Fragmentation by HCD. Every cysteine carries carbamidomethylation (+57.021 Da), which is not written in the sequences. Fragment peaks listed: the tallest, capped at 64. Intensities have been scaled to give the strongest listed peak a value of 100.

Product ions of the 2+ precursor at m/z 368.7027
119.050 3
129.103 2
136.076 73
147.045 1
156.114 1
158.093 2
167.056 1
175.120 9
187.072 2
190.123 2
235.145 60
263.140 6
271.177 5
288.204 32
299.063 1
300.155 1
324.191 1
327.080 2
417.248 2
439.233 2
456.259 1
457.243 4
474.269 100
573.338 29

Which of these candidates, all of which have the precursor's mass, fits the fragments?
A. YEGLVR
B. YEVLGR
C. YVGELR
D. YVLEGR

C, i.e. YVGELR.

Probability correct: 99%
Assignments:
y1 175.120
y2 288.204
y3 417.248
y4 474.269
y5 573.338
b2 263.140
y1-NH3 158.093
y2-NH3 271.177
y4-H2O 456.259
y4-NH3 457.243
a2 235.145
internal GE 187.072
internal GEL 300.155
immonium Y 136.076